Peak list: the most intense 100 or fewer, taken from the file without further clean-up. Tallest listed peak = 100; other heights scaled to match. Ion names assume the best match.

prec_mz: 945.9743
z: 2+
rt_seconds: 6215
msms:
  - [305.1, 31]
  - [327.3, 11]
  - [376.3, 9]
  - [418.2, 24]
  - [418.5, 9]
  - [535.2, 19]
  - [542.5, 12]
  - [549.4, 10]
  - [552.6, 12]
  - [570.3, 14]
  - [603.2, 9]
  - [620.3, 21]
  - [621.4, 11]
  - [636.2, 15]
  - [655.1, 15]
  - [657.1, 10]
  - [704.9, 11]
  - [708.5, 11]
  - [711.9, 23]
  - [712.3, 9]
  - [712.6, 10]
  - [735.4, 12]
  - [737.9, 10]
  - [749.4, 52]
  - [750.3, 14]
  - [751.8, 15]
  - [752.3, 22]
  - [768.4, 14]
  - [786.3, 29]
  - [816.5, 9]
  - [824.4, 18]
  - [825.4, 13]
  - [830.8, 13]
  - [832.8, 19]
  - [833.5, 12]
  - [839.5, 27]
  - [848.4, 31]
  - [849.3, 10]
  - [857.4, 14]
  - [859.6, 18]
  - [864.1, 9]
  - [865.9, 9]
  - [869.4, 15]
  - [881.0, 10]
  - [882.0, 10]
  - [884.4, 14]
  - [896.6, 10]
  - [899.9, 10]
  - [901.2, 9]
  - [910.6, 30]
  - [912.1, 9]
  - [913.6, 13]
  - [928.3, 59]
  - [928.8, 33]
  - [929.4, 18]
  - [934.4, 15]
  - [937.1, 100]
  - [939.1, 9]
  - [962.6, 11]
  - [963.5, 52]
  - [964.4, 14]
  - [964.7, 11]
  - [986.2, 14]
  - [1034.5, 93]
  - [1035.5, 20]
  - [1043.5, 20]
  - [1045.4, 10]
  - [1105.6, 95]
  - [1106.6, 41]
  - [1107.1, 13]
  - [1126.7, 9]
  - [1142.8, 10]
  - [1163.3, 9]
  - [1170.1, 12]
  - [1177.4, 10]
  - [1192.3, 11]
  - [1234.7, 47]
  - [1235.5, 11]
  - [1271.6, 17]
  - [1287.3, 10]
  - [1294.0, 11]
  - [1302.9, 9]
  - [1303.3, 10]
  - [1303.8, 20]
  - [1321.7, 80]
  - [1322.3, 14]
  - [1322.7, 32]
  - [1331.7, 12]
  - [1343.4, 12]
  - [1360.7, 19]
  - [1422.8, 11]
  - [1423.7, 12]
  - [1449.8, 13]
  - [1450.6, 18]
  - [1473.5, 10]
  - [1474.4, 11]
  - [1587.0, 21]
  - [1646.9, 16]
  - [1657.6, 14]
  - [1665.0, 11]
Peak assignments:
y(3): 305.1
y(4): 418.2
y(5): 549.4
y(6): 620.3
y(7): 749.4
y(8): 848.4
y(9): 963.5
y(10): 1034.5
y(11): 1105.6
y(12): 1234.7
y(13): 1321.7
y(14): 1449.8
b(6): 570.3
b(8): 786.3
b(9): 857.4
b(11): 1043.5
b(13): 1271.6
b(8)-H2O: 768.4
b(9)-H2O: 839.5
b(10)-H2O: 910.6
prec-H2O(2+): 937.1
y(6) iso1: 621.4
y(7) iso1: 750.3
y(8) iso1: 849.3
y(9) iso1: 964.4
y(10) iso1: 1035.5
y(11) iso1: 1106.6
y(12) iso1: 1235.5
Suggested sequence: LLGGTQSEAADVEAMLASK
Match confidence: very strong
Mods: none | Monoisotopic mass: 1889.9404 Da | Explained intensity: 48% | Source protein: Non-specific serine/threonine protein kinase (AB1Y20_000775, A0AB34K5W0) | Protein's organism: Prymnesium parvum | Measured neutral mass: 1889.934 Da | Order not shown by the fragments: L1-T5, A17-K19

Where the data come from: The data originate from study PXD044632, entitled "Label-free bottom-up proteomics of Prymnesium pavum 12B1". Biological source: Prymnesium parvum. Recorded for this sample: strain: 12B1; material: lyophilized cell pellet; extract: tryptic peptides (urea/SDS lysate). Proteolysis was carried out with trypsin. Acquisition details: instrument Orbitrap Fusion, fragmentation CID. Fragment masses are of low resolution, good to about 0.5 m/z.